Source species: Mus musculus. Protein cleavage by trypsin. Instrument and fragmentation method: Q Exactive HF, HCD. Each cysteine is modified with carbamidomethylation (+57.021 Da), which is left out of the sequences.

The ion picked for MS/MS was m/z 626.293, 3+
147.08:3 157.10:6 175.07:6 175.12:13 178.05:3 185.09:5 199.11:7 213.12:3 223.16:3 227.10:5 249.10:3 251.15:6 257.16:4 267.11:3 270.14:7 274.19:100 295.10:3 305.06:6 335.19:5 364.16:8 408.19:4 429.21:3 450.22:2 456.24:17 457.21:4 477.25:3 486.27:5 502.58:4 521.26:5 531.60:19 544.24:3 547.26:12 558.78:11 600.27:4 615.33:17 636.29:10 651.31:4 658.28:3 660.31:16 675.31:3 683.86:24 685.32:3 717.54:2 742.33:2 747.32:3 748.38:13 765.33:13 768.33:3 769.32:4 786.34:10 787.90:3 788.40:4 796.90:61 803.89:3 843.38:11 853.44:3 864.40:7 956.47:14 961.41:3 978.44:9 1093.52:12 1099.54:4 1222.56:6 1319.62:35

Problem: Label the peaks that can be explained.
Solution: 335.19 -> y3+ +STK, 450.22 -> y4+ +D, 521.26 -> y5+ +A, 636.29 -> y6+ +D, 765.33 -> y7+ +E, 864.40 -> y8+ +V, 978.44 -> y9+ +N, 185.09 -> b2+ +SP, 429.21 -> b4+ +PF, 544.24 -> b5+ +D, 658.28 -> b6+ +N, 786.34 -> b7+ +Q, 747.32 -> y7-H2O+, 961.41 -> y9-NH3+, 768.33 -> b7-H2O+, 769.32 -> b7-NH3+, 157.10 -> a2+

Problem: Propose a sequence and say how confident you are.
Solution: {"SPPFDNQLNVEDADSTK": "99%"}

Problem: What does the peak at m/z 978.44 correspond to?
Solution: m/z 978.44 is due to y9+, that is, the last 9 residues (NVEDADSTK), charge 1+.